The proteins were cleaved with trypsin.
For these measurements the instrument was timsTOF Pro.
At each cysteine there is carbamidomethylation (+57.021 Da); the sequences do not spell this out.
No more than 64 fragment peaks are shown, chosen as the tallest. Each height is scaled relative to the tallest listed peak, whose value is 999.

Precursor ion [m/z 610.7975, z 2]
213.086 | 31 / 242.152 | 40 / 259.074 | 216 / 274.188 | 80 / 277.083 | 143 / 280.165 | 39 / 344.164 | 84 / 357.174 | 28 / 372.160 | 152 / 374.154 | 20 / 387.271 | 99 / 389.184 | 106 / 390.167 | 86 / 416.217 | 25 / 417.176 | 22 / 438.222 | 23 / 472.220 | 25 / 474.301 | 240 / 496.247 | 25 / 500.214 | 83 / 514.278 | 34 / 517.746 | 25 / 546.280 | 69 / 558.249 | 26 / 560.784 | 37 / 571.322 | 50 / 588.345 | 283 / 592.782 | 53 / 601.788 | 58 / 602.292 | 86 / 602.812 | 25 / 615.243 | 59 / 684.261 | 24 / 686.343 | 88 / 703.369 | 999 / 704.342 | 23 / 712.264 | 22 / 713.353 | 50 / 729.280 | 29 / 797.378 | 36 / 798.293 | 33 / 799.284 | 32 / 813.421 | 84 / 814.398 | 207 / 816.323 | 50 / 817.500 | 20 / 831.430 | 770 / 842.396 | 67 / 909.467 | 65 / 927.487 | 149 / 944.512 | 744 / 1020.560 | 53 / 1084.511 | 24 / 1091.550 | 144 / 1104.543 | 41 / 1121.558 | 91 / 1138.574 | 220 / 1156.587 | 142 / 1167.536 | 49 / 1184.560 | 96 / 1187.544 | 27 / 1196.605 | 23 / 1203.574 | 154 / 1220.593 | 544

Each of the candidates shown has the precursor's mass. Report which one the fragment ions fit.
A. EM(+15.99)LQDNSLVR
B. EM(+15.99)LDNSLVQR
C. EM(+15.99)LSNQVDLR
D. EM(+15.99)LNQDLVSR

EM(+15.99)LQDNSLVR (A).

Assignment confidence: 99%
Annotated peaks:
- b(2)-CH4SO+, 213.086
- b(2)-H2O+, 259.074
- y(2)+, 274.188
- b(2)+, 277.083
- LQD internal, 357.174
- b(3)-H2O+, 372.160
- y(3)+, 387.271
- M(+15.99)LQ internal, 389.184
- b(3)+, 390.167
- y(7)++, 416.217
- y(4)+, 474.301
- b(4)-H2O+, 500.214
- y(9)-CH4SO++, 514.278
- y(9)++, 546.280
- y(5)-NH3+, 571.322
- y(5)+, 588.345
- parent-H2O++, 601.788
- parent-NH3++, 602.292
- b(5)-H2O+, 615.243
- y(6)-NH3+, 686.343
- y(6)+, 703.369
- b(6)-H2O+, 729.280
- y(7)-H2O+, 813.421
- y(7)-NH3+, 814.398
- b(7)-H2O+, 816.323
- y(7)+, 831.430
- y(8)-NH3+, 927.487
- y(8)+, 944.512
- y(9)+, 1091.550
- parent+, 1220.593